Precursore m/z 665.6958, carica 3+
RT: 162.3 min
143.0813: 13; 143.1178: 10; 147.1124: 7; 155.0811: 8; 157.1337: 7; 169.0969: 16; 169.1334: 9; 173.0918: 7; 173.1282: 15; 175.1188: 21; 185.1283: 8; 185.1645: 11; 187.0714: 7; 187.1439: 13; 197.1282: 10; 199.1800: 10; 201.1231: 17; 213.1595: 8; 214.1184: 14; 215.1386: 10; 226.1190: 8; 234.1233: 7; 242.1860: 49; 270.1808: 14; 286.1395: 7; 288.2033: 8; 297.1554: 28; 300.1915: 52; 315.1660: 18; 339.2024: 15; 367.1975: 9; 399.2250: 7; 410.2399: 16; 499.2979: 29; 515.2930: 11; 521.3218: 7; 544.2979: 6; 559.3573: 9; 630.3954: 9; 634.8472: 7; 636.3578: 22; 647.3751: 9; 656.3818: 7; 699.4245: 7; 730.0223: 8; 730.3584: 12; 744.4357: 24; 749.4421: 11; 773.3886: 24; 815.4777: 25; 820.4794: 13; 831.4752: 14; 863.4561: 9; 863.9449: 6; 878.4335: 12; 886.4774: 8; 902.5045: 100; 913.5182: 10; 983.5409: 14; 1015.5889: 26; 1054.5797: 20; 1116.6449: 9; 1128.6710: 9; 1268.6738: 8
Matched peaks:
175.1188  y1 +R
499.2979  y5
636.3578  y6 +H
749.4421  y7 +I
820.4794  y8 +A
983.5409  y9 +Y
1054.5797  y10 +A
1268.6738  y12 +DV
634.8472  y12 2+
863.4561  y17 2+
270.1808  b2 +(cam)-VL
399.2250  b3 +E
242.1860  a2
286.1395  GID internal
Candidate: (cam)-VLESAGIDVAYAIHPVAGR
Confidence in the match: 65%
Also possible: anything else [35%]
Measured neutral mass: 1994.066 Da

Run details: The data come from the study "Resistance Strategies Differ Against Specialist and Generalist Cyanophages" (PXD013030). Sample conditions: organism: Synechococcus; treatment: cyanophage infection. The peptides come from proteins digested with trypsin. Run on Q Exactive, fragmented with HCD.